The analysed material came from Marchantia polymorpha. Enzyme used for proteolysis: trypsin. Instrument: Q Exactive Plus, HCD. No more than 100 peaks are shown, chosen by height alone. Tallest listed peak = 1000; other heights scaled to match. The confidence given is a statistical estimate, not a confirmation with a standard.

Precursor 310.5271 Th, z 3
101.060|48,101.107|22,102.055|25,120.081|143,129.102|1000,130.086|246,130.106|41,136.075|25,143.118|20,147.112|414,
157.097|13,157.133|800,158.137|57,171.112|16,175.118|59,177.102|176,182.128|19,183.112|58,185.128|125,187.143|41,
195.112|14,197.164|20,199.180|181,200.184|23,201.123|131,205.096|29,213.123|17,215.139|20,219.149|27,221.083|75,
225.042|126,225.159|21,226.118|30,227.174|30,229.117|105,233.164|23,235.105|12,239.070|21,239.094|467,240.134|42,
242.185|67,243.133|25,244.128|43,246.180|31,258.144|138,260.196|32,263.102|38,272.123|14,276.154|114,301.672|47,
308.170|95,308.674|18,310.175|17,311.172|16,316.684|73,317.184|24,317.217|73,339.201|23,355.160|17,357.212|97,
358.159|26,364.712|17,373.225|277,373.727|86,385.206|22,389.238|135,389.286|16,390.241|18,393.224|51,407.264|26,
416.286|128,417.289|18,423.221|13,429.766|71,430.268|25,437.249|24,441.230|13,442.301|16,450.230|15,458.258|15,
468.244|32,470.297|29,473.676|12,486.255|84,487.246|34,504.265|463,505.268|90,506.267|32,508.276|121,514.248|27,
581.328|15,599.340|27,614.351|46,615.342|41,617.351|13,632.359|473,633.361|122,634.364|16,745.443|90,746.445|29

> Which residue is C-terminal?
Lysine, symbol K.

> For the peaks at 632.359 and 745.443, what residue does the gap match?
Difference 113.084, in line with leucine or isoleucine (L/I) (residue mass 113.084).

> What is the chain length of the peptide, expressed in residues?
8 residues long.

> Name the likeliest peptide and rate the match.
ALLKDLEK - 99%

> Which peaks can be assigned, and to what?
129.102 y1-H2O, 157.133 a2, 632.359 y5, 504.265 y4, 147.112 y1, 373.225 y6²⁺, 130.086 y1-NH3, 199.180 int. LL-CO, 258.144 y2-H2O, 389.238 y3, 201.123 int. DL-CO, 185.128 b2, 633.361 y5 13C, 276.154 y2, 229.117 int. DL, 357.212 int. LKD, 308.170 y5-NH3²⁺, 745.443 y6, 505.268 y4 13C, 373.727 y6²⁺ 13C, 486.255 y4-H2O, 316.684 y5²⁺, 429.766 y7²⁺, 242.185 int. LK, 158.137 a2 13C, 614.351 y5-H2O, 244.128 int. KD, 130.106 y1-H2O 13C, 506.267 y4 13C2, 227.174 int. LL, 746.445 y6 13C, 470.297 int. LLKD, 358.159 int. DLE, 430.268 y7²⁺ 13C, 102.055 immonium E, 243.133 int. LE, 317.184 y5²⁺ 13C, 200.184 int. LL-CO 13C, 101.107 immonium K, 215.139 int. LE-CO, 308.674 y5-NH3²⁺ 13C, 390.241 y3 13C, 364.712 y6-NH3²⁺, 634.364 y5 13C2

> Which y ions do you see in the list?
y1, y2, y3, y4, y5, y6 and y7.

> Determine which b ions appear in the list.
b2.